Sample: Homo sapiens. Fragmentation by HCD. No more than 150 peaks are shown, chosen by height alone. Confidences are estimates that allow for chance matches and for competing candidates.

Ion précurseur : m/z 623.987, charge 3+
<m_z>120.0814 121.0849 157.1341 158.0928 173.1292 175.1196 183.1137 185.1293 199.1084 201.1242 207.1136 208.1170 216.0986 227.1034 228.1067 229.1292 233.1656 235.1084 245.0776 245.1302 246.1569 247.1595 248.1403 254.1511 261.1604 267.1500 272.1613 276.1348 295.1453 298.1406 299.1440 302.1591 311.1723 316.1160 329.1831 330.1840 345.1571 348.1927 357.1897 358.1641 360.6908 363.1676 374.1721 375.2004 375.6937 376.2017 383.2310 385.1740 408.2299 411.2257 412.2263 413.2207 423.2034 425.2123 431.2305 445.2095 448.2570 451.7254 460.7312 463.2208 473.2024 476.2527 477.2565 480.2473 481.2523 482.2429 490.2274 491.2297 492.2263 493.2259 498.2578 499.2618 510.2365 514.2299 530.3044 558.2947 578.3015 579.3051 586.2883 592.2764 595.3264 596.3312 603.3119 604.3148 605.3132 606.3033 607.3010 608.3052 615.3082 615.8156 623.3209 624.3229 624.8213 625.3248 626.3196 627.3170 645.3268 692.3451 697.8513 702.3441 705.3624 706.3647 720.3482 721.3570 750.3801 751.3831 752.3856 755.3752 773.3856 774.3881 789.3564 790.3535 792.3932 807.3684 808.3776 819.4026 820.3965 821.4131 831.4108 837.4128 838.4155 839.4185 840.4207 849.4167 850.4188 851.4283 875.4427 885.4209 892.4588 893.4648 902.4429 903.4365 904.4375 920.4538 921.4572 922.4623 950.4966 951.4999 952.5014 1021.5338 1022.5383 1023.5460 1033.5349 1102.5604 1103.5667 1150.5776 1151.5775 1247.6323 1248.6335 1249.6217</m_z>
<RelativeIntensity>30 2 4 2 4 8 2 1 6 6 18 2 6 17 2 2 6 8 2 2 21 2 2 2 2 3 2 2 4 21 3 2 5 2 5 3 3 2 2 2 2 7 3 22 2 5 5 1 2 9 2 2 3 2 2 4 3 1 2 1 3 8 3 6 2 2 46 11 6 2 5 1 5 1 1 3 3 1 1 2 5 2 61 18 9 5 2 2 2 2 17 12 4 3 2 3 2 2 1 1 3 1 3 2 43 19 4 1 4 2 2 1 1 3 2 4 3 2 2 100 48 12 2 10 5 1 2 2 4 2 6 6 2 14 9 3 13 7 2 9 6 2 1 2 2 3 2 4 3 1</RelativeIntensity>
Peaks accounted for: y1 +R at 175.12, y2 +A at 246.16, y3 +E at 375.20, y4 +D at 490.23, y5 +I at 603.31, y5 2+ at 302.16, y6 +F at 750.38, y6 2+ at 375.69, y7 +S at 837.41, y8 +I at 950.50, y9 +A at 1021.53, y10 +E at 1150.58, y11 +P at 1247.63, y12 2+ +F at 697.85, b2 +LS at 201.12, b3 +Q at 329.18, b4 +F at 476.25, b7 +FPE at 849.42, b8 +A at 920.45, b9 +I at 1033.53, y1-NH3 at 158.09, y2-NH3 at 229.13, y3-H2O at 357.19, y4-NH3 at 473.20, y5-NH3 at 586.29, y7-H2O at 819.40, y11-H2O 2+ at 615.31, b2-H2O at 183.11, b3-H2O at 311.17, b7-H2O at 831.41, b8-H2O at 902.44, b10-H2O at 1102.56, b11-H2O at 1249.62, a2 at 173.13, a4 at 448.26, a8 at 892.46, internal-AI-CO at 157.13, internal-AI at 185.13, internal-PE-CO at 199.11, internal-SF-CO at 207.11, internal-SQ at 216.10, internal-PE at 227.10, internal-FI-CO at 233.17, internal-SF at 235.11, internal-DE at 245.08, internal-FP at 245.13, internal-QF-CO at 248.14, internal-AIS-H2O at 254.15, internal-FI at 261.16, internal-FF-CO at 267.15, internal-AIS at 272.16, internal-QF at 276.13, internal-FF at 295.15, internal-PEA at 298.14, internal-DEA at 316.12, internal-ISF-H2O at 330.18, internal-SQF-H2O at 345.16, internal-ISF at 348.19, internal-IDE at 358.16, internal-SQF at 363.17, internal-FPE at 374.17, internal-PEAI at 411.23, internal-QFF at 423.20, internal-FPEA at 445.21, internal-SFID at 463.22, internal-PEAIS at 498.26, internal-SQFF at 510.24, internal-PEAISF at 645.33, imm. F at 120.08, imm. F 13C at 121.08, internal-SF-CO 13C at 208.12, internal-PE 13C at 228.11, y2 13C at 247.16, internal-PEA 13C at 299.14, y3 13C at 376.20, internal-PEAI 13C at 412.23, b4 13C at 477.26, y4 13C at 491.23, internal-PEAIS 13C at 499.26, y5 13C at 604.31, y5 13C2 at 605.31, y11-H2O 2+ 13C at 615.82, y6 13C at 751.38, y6 13C2 at 752.39, y7 13C at 838.42, y7 13C2 at 839.42, y7 13C3 at 840.42, b7 13C at 850.42, b7 13C2 at 851.43, a8 13C at 893.46, b8 13C at 921.46, b8 13C2 at 922.46, y8 13C at 951.50, y8 13C2 at 952.50, y9 13C at 1022.54, y9 13C2 at 1023.55, b10-H2O 13C at 1103.57, y10 13C at 1151.58, y11 13C at 1248.63
Best hit: LSQFFPEAISFIDEAR
Confidence in the match: confident
PTMs: none | Monoisotopic mass: 1868.9309 Da | Matched intensity: 84% | Bond coverage: 14 of 15 | Observed mass: 1868.939 Da | Stretches of unproven order: L1-S2